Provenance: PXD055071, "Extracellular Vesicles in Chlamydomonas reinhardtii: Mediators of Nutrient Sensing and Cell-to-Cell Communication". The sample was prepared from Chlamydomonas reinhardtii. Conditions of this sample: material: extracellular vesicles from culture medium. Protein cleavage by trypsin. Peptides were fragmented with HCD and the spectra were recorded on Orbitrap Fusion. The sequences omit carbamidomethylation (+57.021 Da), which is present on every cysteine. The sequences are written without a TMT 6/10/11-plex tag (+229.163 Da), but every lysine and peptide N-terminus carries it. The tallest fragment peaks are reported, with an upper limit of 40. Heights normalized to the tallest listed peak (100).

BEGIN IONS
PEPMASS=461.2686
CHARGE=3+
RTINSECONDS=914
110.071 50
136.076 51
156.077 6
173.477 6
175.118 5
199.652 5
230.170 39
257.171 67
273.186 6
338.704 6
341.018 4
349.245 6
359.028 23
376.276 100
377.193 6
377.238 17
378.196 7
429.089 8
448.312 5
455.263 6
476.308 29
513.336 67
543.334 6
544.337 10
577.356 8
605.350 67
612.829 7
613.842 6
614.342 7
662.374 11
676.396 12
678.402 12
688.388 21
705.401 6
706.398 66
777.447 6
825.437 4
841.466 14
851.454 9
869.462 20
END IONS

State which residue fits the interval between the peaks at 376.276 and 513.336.
Peak-to-peak difference 137.060; matches histidine (H), residue mass 137.059.

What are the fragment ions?
y1 at 376.276 | y2 at 513.336 | y2^2 at 257.171 | y3 at 676.396 | y3^2 at 338.704 | y4 at 777.447 | b1 at 377.238 | b2 at 476.308 | b3 at 605.350 | b4 at 706.398 | b5 at 869.462 | b4-H2O at 688.388 | b5-H2O at 851.454 | a1 at 349.245 | a2 at 448.312 | a3 at 577.356 | a4 at 678.402 | a5 at 841.466 | p-H2O^3 at 455.263 | imm. H at 110.071 | imm. Y at 136.076 | cleaved tag at 230.170

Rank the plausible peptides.
FVETYHK (high, 99%)

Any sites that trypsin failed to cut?
The peptide contains none.

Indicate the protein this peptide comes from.
Fructose-1,6-bisphosphatase class II (A0A499Q5H8), residues 383 to 389; the same sequence is also encoded elsewhere (other genes: 1).